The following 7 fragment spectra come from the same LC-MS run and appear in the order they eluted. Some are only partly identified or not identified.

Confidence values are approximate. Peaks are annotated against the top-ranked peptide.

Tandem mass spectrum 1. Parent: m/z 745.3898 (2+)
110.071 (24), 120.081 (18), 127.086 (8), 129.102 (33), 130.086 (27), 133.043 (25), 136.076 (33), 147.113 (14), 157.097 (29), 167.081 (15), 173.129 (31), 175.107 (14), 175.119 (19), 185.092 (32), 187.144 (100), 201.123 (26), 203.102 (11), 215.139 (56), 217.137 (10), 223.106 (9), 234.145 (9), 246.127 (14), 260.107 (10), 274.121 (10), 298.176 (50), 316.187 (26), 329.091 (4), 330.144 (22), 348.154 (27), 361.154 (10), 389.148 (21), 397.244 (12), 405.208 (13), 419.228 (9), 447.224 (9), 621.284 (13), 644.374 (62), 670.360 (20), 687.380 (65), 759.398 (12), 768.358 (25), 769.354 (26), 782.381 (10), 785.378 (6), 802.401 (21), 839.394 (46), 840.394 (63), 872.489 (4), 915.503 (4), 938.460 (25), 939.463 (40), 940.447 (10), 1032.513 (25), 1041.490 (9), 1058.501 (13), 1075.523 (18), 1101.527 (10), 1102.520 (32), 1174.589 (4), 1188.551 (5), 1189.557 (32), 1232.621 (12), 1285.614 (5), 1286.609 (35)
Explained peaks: 147.113 y1+, 234.145 y2+, 687.380 y6+, 802.401 y7+, 1075.523 y9+, 1174.589 y10+, 215.139 b2+, 316.187 b3+, 129.102 y1-H2O+, 130.086 y1-NH3+, 1058.501 y9-NH3+, 298.176 b3-H2O+, 397.244 b4-H2O+, 670.360 b6-H2O+, 187.144 a2+, 361.154 int(TVC[Carbamidomethyl]), 389.148 int(C[Carbamidomethyl]LD), 133.043 immonium C(cam)
Putative peptide: TITVC[Carbamidomethyl]LDPANK[Carbamyl]SK (confidence 90%)
PTMs: carbamidomethylation on C5 and carbamylation on K11
Residues the ladder does not order: T1-I2, C5-L6, P8-K11

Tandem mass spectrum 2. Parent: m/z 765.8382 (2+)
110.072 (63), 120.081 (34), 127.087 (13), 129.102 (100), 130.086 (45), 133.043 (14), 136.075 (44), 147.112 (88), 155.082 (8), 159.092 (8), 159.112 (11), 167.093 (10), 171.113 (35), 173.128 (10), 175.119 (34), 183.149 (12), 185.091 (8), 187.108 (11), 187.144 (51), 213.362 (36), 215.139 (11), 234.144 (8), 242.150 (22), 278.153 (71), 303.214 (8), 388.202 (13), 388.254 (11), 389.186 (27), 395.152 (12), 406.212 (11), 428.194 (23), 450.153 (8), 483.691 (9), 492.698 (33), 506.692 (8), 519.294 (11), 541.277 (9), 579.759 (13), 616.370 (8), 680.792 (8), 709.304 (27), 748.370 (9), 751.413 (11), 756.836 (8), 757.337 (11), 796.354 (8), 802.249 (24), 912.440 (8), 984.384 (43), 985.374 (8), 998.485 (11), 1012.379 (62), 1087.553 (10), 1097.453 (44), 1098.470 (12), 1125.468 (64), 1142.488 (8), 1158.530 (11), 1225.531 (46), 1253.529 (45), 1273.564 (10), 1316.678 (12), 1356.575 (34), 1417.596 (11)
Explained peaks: none made
Putative peptide: no peptide assigned

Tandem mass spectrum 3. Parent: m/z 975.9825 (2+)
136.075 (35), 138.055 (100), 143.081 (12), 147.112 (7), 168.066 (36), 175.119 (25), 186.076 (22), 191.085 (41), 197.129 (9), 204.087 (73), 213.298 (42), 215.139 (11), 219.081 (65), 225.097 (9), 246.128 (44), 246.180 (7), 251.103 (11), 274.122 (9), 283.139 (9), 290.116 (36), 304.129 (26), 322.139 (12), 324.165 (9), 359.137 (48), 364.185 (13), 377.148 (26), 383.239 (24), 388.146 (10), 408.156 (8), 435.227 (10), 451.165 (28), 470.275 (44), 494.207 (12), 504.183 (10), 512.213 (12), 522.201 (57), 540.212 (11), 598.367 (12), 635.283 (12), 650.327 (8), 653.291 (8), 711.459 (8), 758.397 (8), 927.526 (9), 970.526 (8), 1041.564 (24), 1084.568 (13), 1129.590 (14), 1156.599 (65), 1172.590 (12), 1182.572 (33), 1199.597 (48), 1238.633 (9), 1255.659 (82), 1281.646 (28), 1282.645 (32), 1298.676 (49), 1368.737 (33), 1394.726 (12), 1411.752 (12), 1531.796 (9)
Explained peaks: none made
Putative peptide: none found

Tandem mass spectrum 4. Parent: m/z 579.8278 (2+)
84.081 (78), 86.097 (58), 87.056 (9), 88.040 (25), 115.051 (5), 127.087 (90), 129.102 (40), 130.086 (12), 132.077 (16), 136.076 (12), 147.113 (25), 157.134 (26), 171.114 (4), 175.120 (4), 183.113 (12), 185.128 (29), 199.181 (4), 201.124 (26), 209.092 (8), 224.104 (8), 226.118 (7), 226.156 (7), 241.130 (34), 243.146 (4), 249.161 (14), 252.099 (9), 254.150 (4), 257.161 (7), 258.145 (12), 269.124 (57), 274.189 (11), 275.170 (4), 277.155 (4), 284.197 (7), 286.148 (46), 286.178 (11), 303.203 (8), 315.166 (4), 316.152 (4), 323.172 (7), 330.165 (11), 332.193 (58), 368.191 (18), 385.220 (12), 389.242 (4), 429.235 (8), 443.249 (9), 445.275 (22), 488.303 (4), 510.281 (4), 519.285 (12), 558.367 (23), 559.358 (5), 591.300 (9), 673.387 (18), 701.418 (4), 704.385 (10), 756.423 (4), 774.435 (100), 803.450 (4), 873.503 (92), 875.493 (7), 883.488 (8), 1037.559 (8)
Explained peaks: 147.113 y1+, 275.170 y2+, 332.193 y3+, 445.275 y4+, 673.387 y6+, 774.435 y7+, 873.503 y8+, 286.148 b2+, 385.220 b3+, 129.102 y1-H2O+, 130.086 y1-NH3+, 257.161 y2-H2O+, 258.145 y2-NH3+, 315.166 y3-NH3+, 756.423 y7-H2O+, 269.124 b2-NH3+, 368.191 b3-NH3+, 87.056 a1+, 171.114 int(LG), 183.113 int(VT-H2O), 201.124 int(VT), 284.197 int(LLG), 316.152 int(VTD), 330.165 int(TDL), 429.235 int(VTDL), 443.249 int(TDLL), 84.081 immonium K-NH3, 86.097 immonium L/I, 88.040 immonium D
Putative peptide: NK[Carbamyl]VTDLLGQK (confidence 90%)
PTMs: carbamylation on K2
Residues the ladder does not order: N1-K2, D5-L6

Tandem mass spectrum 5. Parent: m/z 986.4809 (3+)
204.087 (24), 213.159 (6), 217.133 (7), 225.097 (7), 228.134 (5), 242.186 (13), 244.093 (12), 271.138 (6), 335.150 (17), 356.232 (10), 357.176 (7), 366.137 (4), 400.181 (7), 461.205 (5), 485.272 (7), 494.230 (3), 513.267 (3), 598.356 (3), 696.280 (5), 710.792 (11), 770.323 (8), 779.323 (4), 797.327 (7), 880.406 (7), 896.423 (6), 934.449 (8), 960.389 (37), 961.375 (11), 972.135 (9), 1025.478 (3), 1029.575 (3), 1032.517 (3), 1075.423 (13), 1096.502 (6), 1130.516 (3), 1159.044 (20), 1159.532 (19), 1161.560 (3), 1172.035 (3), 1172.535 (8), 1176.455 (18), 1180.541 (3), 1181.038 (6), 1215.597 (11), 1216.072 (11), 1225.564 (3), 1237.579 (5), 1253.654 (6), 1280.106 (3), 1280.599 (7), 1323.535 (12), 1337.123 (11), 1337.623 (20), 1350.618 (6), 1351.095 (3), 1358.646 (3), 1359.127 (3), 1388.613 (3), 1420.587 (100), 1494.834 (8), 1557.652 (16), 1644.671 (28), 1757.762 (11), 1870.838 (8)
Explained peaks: 335.150 y2+, 696.280 y5+, 797.327 y6+, 960.389 y7+, 1075.423 y8+, 1176.455 y9+, 242.186 b2+, 356.232 b3+, 485.272 b4+, 598.356 b5+, 779.323 y6-H2O+, 357.176 int(NEL)
Putative peptide: IKNELGNFKLISYPYTDYTTMEC[Carbamidomethyl]R via the M+1 peak (confidence 85%)
PTMs: carbamidomethylation on C23
Residues the ladder does not order: I1-K2, G6-Y15, T20-E22, C23-R24

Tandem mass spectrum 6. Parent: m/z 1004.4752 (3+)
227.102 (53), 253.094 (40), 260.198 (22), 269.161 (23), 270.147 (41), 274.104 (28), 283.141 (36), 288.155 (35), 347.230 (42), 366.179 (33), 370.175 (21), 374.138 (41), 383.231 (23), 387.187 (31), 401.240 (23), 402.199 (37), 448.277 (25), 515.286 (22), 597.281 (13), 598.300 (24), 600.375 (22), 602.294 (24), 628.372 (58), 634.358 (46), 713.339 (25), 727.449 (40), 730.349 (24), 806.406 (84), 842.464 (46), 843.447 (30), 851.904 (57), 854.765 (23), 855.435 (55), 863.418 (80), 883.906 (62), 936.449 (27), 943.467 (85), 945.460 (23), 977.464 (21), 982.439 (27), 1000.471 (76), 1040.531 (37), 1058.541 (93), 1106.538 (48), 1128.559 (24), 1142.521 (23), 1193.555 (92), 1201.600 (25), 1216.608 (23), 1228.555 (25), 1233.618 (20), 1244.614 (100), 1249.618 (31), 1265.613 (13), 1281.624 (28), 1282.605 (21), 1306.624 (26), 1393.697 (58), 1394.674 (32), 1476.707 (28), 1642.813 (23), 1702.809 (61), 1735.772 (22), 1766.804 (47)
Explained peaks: 260.198 y2+, 347.230 y3+, 448.277 y4+, 634.358 y5+, 806.406 y7+, 943.467 y8+, 1106.538 y9+, 1193.555 y10+, 597.281 y10++, 1306.624 y11+, 1393.697 y12+, 1766.804 y15+, 883.906 y15++, 402.199 b4+, 515.286 b5+, 628.372 b6+, 842.464 b8+, 1058.541 b10+, 1244.614 b11+, 1476.707 y13-CH4SO+, 1702.809 y15-CH4SO+, 851.904 y15-CH4SO++, 269.161 b3-H2O+, 270.147 b3-NH3+, 1040.531 b10-H2O+, 600.375 a6+, 227.102 int(PE), 274.104 int(TGD), 288.155 int(SLS), 374.138 int(PEM[Oxidation]), 387.187 int(TGDL)
Putative peptide: KTGDLIVDSEWPEM[Oxidation]SLSYHGDWTSLK via the M+1 peak (confidence 95%)
PTMs: oxidation on M14
Residues the ladder does not order: K1-D4, V7-D8, S9-E10, P12-M14, G20-D21, L25-K26

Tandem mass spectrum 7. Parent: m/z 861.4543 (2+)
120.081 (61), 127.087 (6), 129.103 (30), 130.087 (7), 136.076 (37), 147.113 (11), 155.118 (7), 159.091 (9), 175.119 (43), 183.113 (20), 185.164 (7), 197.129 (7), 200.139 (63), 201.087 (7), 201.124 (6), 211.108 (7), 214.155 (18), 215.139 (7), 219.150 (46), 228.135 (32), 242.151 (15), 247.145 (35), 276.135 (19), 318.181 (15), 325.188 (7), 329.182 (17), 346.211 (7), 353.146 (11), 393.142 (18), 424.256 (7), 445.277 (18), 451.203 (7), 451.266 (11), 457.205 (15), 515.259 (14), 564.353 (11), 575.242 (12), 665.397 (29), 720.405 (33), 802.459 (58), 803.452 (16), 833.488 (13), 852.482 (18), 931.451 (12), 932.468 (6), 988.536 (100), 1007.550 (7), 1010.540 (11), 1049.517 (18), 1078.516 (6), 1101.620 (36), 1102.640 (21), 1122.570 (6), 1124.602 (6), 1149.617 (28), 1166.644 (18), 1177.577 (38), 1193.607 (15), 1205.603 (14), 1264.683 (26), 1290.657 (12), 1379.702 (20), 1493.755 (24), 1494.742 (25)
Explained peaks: 175.119 y1+, 451.266 y3+, 564.353 y4+, 665.397 y5+, 802.459 y6+, 988.536 y7+, 1101.620 y8+, 1264.683 y9+, 1379.702 y10+, 1493.755 y11+, 228.135 b2+, 457.205 b4+, 211.108 b2-NH3+, 200.139 a2+, 197.129 int(TL-H2O), 215.139 int(TL), 393.142 int(NDY), 515.259 int(HTLY), 136.076 immonium Y, 159.091 immonium W
Putative peptide: NLNDYIWHTLYIR via the M+1 peak (confidence 90%)
PTMs: none
Residues the ladder does not order: N1-L2, Y11-I12

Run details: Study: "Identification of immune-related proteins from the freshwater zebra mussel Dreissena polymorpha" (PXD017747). The specimen is from Dreissena polymorpha. The study looks for immune proteins of the zebra mussel Dreissena polymorpha by exposing pooled hemolymph ex vivo for 4 h to the protozoan Cryptosporidium parvum or to RNA poly I:C (a virus mimic), against unexposed controls. Hemocytes and plasma were analysed separately by label-free shotgun proteomics, with five replicates per condition and compartment. The digestion used trypsin. Recorded on Q Exactive HF.